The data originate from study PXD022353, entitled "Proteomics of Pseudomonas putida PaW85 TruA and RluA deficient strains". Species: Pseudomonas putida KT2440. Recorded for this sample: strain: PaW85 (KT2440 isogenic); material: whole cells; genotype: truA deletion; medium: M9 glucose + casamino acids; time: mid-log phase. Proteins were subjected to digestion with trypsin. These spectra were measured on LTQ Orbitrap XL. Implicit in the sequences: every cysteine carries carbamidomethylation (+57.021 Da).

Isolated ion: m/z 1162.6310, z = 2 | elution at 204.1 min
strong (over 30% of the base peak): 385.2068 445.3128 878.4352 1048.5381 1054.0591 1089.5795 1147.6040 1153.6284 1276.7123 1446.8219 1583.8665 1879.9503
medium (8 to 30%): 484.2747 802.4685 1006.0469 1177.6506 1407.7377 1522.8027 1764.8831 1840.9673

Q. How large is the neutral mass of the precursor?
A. Neutral mass = 2 × (m/z − 1.00728) = 2323.247 Da.

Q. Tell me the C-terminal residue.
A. Lysine (K)

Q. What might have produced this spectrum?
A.
1. ALEAVEQHGIVFIDEIDKVAK (prob. 99%)

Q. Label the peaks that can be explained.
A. 1583.8665 = y14, 1048.5381 = b10, 1446.8219 = y13, 878.4352 = b8, 1147.6040 = b11, 1054.0591 = b19^2, 1153.6284 = parent-H2O^2, 1089.5795 = b20^2, 1276.7123 = y11, 445.3128 = y4, 1879.9503 = b17, 385.2068 = b4, 484.2747 = b5, 1407.7377 = b13, 1177.6506 = y10, 802.4685 = y7, 1522.8027 = b14, 1764.8831 = b16, 1840.9673 = y16, 1006.0469 = y18^2

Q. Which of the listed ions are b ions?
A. b4, b5, b8, b10, b11, b13, b14, b16, b17, b19 and b20.